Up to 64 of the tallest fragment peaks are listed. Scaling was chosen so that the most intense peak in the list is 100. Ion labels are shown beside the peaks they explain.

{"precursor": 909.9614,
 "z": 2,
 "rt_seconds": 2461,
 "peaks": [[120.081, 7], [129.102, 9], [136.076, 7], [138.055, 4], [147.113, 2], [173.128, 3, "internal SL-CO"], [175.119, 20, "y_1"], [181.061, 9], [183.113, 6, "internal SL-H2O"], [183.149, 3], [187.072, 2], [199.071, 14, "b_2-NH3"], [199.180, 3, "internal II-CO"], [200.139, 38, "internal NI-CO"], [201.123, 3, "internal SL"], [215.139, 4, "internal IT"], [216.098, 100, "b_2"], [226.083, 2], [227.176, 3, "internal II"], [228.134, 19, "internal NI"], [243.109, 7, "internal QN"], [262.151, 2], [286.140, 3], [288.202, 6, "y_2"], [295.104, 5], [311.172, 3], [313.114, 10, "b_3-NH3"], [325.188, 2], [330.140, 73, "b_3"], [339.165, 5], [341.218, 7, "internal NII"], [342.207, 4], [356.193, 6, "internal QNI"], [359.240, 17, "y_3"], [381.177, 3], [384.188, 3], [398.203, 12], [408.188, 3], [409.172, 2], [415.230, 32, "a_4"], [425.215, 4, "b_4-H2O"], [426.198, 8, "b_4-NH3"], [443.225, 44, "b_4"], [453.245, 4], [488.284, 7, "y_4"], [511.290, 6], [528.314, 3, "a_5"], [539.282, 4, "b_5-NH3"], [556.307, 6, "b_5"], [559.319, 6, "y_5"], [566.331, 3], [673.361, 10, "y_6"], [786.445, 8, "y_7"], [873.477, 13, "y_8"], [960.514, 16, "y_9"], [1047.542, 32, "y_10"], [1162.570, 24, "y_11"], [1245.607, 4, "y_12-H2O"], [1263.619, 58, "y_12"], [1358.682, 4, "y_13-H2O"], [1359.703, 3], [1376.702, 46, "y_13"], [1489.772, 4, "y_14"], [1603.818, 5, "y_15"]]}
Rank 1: SQNIITDSSSLNAEAIR (0.99)
Modifications: none; Chemical formula: C74H127N23O30; Calculated mass: 1817.9119 Da; Error: -2.0 ppm; Share of listed intensity explained: 86%; Bonds covered: 15 of 16; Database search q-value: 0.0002; Observed mass: 1817.908 Da; Order not fixed by the main ion series: S1-Q2

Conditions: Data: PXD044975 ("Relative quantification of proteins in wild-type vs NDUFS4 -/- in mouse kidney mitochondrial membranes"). The biological material was derived from Mus musculus. The sample: material: kidney mitochondrial membranes; genotype: Ndufs4 knockout (-/-); health: Leigh syndrome model; time: age 4-5 weeks. Protease used: trypsin. MS/MS on Q Exactive HF, fragmentation by HCD.